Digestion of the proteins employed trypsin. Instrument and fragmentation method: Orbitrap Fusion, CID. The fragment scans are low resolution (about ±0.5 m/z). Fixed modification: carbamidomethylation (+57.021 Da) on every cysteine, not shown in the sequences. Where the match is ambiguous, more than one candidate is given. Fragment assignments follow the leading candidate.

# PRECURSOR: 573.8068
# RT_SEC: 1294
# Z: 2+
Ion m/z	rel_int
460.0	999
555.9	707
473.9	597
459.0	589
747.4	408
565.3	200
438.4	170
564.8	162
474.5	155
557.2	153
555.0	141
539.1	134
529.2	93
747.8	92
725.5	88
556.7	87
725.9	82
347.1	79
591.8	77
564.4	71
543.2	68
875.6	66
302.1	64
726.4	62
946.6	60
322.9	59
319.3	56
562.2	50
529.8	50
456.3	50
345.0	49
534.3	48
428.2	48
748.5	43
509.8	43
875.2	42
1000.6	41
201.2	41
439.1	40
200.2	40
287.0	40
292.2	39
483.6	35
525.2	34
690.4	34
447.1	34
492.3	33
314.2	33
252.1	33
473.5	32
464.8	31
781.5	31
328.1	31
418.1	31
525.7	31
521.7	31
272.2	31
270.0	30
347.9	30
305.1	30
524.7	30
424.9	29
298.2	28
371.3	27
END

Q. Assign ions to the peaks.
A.
319.3	y3 +TAK
690.4	y6 +EEL
747.4	y7 +G
875.6	y8 +K
438.4	y8 2+
946.6	y9 +A
473.9	y9 2+
272.2	b3 +AEA
1000.6	b10
200.2	y2-H2O
564.8	p-H2O 2+

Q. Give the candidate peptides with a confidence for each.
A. AEAKGEELTAK
Match confidence: 99%